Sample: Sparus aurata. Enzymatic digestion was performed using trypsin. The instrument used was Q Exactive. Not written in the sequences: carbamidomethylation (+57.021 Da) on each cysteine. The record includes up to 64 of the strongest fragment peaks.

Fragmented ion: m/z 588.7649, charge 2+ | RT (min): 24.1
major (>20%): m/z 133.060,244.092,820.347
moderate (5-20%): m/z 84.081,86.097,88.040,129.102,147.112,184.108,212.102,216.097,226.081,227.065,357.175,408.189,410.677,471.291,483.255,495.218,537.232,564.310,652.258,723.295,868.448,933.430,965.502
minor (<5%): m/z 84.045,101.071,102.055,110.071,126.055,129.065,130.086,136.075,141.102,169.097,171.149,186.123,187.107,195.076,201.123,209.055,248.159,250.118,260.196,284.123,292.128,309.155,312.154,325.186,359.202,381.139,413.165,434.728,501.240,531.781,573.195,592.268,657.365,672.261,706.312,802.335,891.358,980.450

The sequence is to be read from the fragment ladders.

The precursor m/z of 588.7649 at charge 2+ translates to a neutral mass of 1175.515 Da.

Stepping through the y ions from the C-terminus, beginning from water plus a proton (19.018):
y1 147.112: +128.094 = K
y2 248.159: +101.047 = T
y3 408.189: +160.030 = C(+57.02)
y4 537.232: +129.043 = E
y5 652.258: +115.026 = D
y6 723.295: +71.037 = A
y7 820.347: +97.052 = P
y8 933.430: +113.083 = L/I
Whole peptide (MH+) minus the last y ion: 243.09 = a gap that may be D + Q, or E + N, or G + W (this step gives no order)

b ions read from the N-terminal end; the starting point is a proton (1.007):
b2 244.092: +243.085 = a gap that may be D + Q, or E + N, or G + W (this step gives no order)
b3 357.175: +113.083 = L/I

Partial sequence: [243.085]LPADECTK. Any L could be I.

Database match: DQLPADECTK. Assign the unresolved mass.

243.085 Da is DQ, whose residues add up to 243.086.
Whole peptide: calculated 1175.513 Da, measured 1175.515.

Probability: 99%
Matched peaks: b2 (244.092), y7 (820.347), b2-NH3 (227.065), y7^2 (410.677), y1-H2O (129.102), immonium L/I (86.097), immonium K-NH3 (84.081), b2-H2O (226.081), y8 (933.430), y1 (147.112), a2 (216.097), y3 (408.189), b3 (357.175), y6 (723.295), y4 (537.232), a1 (88.040), y5 (652.258), immonium E-H2O (84.045), PAD internal (284.123), PADEC internal (573.195), y1-NH3 (130.086), PADE internal (413.165), PA internal (169.097), y7-H2O (802.335), immonium Q (101.071), PA-CO internal (141.102), y2 (248.159), immonium E (102.055)
Probable second peptide in the scan: NPPPNADPNIK [z=2] - b2 (212.102), y2 (260.196), b3 (309.155), y4 (471.291), b7 (706.312), y8 (868.448), y9 (965.502)